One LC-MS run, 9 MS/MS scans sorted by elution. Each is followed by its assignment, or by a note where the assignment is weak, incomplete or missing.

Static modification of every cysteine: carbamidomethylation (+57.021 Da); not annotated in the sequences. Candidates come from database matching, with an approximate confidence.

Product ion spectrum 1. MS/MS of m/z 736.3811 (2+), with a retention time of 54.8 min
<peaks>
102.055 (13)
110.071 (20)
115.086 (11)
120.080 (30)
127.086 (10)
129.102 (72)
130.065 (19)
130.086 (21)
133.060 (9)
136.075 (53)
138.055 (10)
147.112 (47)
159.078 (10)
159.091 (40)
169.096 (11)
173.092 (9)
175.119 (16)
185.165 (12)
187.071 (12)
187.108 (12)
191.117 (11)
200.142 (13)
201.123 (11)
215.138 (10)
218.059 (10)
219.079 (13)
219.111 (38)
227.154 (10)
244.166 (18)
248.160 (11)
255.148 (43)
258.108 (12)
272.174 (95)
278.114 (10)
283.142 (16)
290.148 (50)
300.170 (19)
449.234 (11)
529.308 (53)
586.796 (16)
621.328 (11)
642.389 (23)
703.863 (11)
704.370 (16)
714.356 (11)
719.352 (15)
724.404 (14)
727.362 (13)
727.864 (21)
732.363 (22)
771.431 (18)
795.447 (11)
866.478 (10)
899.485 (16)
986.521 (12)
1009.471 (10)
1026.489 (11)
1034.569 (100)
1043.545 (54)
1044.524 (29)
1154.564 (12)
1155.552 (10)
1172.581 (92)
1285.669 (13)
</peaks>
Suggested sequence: WLQ[+0.9840]GSQELPREK
Match confidence: 0.99
Peak labels:
147.112: y1
529.308: y4
642.389: y5
771.431: y6
899.485: y7
986.521: y8
1043.545: y9
1172.581: y10
586.796: y10++
1285.669: y11
300.170: b2
129.102: y1-H2O
130.086: y1-NH3
1154.564: y10-H2O
1155.552: y10-NH3
272.174: a2
727.362: p-H2O++
727.864: p-NH3++
102.055: Imm-E
159.091: Imm-W

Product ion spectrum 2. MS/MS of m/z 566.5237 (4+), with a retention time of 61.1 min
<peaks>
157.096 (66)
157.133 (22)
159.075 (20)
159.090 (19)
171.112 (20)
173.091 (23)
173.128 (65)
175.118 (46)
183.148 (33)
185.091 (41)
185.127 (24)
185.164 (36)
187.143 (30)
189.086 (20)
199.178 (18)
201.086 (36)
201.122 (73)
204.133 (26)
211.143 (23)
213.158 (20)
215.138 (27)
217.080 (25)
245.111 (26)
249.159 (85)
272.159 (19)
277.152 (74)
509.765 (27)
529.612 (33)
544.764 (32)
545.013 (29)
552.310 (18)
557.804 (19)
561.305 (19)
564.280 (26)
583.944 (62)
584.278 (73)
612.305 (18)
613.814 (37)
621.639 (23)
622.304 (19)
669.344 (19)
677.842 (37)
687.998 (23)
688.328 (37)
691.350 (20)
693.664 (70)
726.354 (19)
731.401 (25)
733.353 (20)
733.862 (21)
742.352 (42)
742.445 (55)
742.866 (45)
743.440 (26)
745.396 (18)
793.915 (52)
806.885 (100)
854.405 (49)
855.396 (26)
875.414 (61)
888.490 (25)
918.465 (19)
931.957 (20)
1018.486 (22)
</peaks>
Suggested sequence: SPSQ[+0.9840]LHEEQVERFGASAYAR
Match confidence: 0.70
Alternative assignments: SPSQLHEEQVERFGASAYAR isolated at M+1, probability 0.10
Peak labels for the first candidate:
175.118: y1
564.280: y10++
613.814: y11++
677.842: y12++
806.885: y14++
875.414: y15++
583.944: y15+++
931.957: y16++
621.639: y16+++
693.664: y18+++
544.764: y19++++
185.091: b2
733.353: y13-H2O++
157.096: a2
545.013: y19++++ M+1
584.278: y15+++ M+1

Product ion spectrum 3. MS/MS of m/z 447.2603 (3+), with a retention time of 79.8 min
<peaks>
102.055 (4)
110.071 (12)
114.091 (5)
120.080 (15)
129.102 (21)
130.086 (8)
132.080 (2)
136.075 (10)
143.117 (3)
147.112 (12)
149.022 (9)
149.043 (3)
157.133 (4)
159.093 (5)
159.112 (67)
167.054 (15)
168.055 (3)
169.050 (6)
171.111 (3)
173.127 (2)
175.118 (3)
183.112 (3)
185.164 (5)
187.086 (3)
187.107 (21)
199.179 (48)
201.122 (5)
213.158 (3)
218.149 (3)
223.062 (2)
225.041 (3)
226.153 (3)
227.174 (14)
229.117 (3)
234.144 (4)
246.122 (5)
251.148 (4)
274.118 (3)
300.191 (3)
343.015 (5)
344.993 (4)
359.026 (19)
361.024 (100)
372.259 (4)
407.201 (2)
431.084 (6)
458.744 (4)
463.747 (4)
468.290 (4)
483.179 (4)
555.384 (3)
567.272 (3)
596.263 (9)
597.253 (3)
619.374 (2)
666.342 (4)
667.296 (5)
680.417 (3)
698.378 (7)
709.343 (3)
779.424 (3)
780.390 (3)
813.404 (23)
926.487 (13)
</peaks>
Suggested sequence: SVLIIDTEHLAK isolated at M+1
Match confidence: 0.99
Peak labels:
147.112: y1
218.149: y2
468.290: y4
698.378: y6
813.404: y7
926.487: y8
463.747: y8++
187.107: b2
300.191: b3
129.102: y1-H2O
130.086: y1-NH3
201.122: y2-NH3
159.112: a2
483.179: internal DTEH
102.055: Imm-E
110.071: Imm-H

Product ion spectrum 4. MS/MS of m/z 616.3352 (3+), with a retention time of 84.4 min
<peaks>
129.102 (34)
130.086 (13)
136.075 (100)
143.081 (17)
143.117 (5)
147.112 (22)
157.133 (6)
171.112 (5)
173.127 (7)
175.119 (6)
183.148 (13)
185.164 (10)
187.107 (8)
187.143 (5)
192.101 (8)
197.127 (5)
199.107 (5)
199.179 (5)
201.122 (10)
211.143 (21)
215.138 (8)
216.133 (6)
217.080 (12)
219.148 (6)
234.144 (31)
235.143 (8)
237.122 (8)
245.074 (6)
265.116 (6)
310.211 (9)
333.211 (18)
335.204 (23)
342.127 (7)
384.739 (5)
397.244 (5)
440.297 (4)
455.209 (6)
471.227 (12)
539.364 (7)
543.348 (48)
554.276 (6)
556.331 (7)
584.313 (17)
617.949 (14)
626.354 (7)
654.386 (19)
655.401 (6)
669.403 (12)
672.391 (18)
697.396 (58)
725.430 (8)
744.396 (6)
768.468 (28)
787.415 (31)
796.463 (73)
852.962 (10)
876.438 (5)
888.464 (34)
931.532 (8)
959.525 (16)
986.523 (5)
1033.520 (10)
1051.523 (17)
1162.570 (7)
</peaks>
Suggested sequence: AAD[+14.0157]GRVLVYTDEPLVSK
Match confidence: 0.50
Alternative assignments: AADGR[+14.0157]VLVYTDEPLVSK, probability 0.30
Peak labels for the first candidate:
147.112: y1
234.144: y2
333.211: y3
543.348: y5
672.391: y6
787.415: y7
888.464: y8
1051.523: y9
852.962: y15++
143.081: b2
584.313: b6
697.396: b7
796.463: b8
959.525: b9
129.102: y1-H2O
130.086: y1-NH3
216.133: y2-H2O
215.138: y4-NH3++
654.386: y6-H2O
1033.520: y9-H2O
669.403: a7
768.468: a8
931.532: a9
183.148: internal PL-CO
187.107: internal VS
211.143: internal PL
217.080: internal TD
237.122: internal YT-CO
245.074: internal DE
265.116: internal YT
310.211: internal PLV
342.127: internal DEP
397.244: internal PLVS
455.209: internal DEPL
136.075: Imm-Y

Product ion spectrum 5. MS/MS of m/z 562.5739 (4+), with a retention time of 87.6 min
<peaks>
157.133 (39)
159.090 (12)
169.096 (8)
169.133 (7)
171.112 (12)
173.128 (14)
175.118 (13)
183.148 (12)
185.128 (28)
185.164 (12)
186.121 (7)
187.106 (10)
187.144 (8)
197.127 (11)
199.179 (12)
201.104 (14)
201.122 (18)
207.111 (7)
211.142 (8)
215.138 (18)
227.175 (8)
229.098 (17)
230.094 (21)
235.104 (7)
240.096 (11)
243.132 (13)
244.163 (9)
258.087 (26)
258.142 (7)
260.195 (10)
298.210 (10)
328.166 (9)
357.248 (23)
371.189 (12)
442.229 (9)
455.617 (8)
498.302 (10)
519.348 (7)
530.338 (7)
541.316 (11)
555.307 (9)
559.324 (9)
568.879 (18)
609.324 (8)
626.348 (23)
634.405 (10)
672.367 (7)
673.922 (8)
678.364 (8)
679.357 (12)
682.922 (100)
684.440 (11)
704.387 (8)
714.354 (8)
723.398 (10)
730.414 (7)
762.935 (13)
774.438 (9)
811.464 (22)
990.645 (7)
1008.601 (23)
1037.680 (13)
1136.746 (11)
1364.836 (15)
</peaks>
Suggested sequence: ALLQ[+0.9840]QAPCPMVVVRPTKPIK
Match confidence: 0.60
Alternative assignments: ALLQQ[+0.9840]APCPMVVVRPTKPIK, probability 0.35
Peak labels for the first candidate:
260.195: y2
357.248: y3
1037.680: y9
519.348: y9++
1136.746: y10
568.879: y10++
634.405: y11++
1364.836: y12
682.922: y12++
455.617: y12+++
762.935: y13++
811.464: y14++
541.316: y14+++
185.128: b2
298.210: b3
555.307: b5
626.348: b6
723.398: b7
673.922: y12-H2O++
609.324: b6-NH3
157.133: a2
169.096: internal AP
183.148: internal PI-CO
199.179: internal LL-CO
201.104: internal PM-CO
211.142: internal PI
215.138: internal LQ[+0.9840]-CO
227.175: internal LL
229.098: internal PM
230.094: internal PC-CO
243.132: internal LQ[+0.9840]
258.087: internal PC
328.166: internal PMV
371.189: internal LQ[+0.9840]Q
442.229: internal LQ[+0.9840]QA

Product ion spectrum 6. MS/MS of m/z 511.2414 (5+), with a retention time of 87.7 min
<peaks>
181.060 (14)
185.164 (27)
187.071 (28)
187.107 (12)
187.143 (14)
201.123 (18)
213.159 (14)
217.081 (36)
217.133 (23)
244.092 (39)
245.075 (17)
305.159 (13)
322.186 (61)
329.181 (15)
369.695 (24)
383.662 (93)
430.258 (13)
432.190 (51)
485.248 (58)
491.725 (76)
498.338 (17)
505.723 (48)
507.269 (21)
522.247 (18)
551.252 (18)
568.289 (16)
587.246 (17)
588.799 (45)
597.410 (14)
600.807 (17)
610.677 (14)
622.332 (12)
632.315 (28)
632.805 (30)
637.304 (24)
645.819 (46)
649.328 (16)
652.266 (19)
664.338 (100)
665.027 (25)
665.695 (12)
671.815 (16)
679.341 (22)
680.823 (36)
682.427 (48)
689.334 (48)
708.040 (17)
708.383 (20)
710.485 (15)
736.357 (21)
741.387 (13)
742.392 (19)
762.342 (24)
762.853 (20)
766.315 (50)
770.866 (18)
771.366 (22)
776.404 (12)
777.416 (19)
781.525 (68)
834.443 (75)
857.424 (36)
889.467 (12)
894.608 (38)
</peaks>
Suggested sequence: DEGGRHNPFYSNYRPQFYFR isolated at M+2
Match confidence: 0.99
Peak labels:
322.186: y2
485.248: y3
632.315: y4
857.424: y6
507.269: y7++
588.799: y8++
645.819: y9++
689.334: y10++
770.866: y11++
245.075: b2
766.315: b7
383.662: b7++
432.190: b8++
505.723: b9++
305.159: y2-NH3
637.304: y9-NH3++
680.823: y10-NH3++
217.081: a2
244.092: internal EGG
771.366: y11++ M+1

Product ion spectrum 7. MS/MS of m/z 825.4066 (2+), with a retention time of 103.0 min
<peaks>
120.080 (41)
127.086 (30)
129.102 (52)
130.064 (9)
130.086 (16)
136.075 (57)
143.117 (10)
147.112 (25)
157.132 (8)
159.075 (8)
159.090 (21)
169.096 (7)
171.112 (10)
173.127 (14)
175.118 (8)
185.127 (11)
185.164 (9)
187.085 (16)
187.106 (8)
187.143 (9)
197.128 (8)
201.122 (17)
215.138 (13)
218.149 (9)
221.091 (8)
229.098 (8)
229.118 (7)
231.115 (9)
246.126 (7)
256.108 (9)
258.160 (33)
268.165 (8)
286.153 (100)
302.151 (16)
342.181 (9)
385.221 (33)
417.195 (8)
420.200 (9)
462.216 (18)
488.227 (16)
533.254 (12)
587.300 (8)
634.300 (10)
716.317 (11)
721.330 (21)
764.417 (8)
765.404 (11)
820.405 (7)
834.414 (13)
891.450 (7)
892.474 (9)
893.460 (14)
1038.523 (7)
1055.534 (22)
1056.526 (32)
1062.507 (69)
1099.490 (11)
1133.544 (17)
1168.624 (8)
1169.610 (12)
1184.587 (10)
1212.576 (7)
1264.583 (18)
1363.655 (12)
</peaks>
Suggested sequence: VWVMAPMISTADEAK isolated at M+1
Match confidence: 0.99
Peak labels:
147.112: y1
218.149: y2
462.216: y4
533.254: y5
634.300: y6
721.330: y7
834.414: y8
1062.507: y10
1133.544: y11
1264.583: y12
1363.655: y13
286.153: b2
385.221: b3
587.300: b5
129.102: y1-H2O
130.086: y1-NH3
201.122: y2-NH3
258.160: a2
169.096: internal AP
229.098: internal PM
231.115: internal VM
302.151: internal VMA
342.181: internal PMI
417.195: internal WVM
488.227: internal WVMA
159.090: Imm-W

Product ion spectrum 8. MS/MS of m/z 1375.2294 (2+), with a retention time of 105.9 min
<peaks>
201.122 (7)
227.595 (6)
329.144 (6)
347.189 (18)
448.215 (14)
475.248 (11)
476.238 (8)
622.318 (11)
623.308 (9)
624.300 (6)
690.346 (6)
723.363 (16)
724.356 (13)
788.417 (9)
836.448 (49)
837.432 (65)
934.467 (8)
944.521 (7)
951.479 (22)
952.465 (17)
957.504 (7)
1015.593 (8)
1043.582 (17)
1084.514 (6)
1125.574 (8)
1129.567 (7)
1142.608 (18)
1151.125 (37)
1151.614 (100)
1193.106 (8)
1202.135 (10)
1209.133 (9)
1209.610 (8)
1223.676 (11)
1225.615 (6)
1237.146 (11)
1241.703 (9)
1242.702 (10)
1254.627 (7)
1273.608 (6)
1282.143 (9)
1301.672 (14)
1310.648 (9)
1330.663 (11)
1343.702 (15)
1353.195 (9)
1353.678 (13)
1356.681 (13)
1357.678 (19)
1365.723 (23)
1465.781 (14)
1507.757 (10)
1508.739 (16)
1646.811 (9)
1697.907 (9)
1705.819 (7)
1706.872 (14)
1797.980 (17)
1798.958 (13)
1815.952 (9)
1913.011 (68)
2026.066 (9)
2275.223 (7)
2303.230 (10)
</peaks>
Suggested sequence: GKFDGLAVRVPTPTGSLTDLTFQAEK isolated at M+1
Match confidence: 0.25
Alternative assignments: GKFDGLAVRVPTPTGSLTDLTFQ[+0.9840]AEK, probability 0.25
Peak labels for the first candidate:
347.189: y3
475.248: y4
622.318: y5
723.363: y6
836.448: y7
951.479: y8
1507.757: y14
1151.125: y22++
1282.143: y24++
448.215: b4
788.417: b8
944.521: b9
1043.582: b10
1241.703: b12
1797.980: b18
1913.011: b19
2026.066: b20
1237.146: b24++
1301.672: b25++
934.467: y8-NH3
1142.608: y22-NH3++
1223.676: b12-H2O
1193.106: b23-NH3++
1015.593: a10
1365.723: p-H2O++
201.122: internal SL
329.144: internal QAE
1242.702: b12 M+1

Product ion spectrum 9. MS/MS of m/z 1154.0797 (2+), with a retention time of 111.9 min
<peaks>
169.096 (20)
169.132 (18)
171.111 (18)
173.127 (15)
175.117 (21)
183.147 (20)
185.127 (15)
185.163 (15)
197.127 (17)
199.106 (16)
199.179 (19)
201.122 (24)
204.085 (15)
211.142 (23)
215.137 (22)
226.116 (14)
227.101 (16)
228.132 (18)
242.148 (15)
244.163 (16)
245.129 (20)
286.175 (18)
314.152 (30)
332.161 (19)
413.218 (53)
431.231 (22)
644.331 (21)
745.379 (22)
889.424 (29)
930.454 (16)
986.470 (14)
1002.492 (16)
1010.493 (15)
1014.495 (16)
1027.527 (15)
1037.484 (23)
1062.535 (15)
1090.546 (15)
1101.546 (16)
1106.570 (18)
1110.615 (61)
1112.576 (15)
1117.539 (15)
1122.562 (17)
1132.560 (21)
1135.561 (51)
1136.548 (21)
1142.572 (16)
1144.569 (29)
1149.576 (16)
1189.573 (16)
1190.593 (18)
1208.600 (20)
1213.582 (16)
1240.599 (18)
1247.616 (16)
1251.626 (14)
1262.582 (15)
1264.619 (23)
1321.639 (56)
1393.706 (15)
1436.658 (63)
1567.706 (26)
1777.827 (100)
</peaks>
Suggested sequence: MLSVVPLMN[+0.9840]GGGLYETGAGGSAPK
Match confidence: 0.90
Peak labels:
244.163: y2
644.331: y8
745.379: y9
1037.484: y11
1264.619: y14
1321.639: y15
1436.658: y16
1567.706: y17
1777.827: y19
889.424: y19++
245.129: b2
332.161: b3
431.231: b4
1132.560: y12-H2O
1189.573: y13-H2O
930.454: y20-NH3++
314.152: b3-H2O
413.218: b4-H2O
228.132: internal GGL
286.175: internal SVV

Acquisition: Digest: trypsin. The instrument in this experiment was Q Exactive Plus; ions were fragmented by HCD.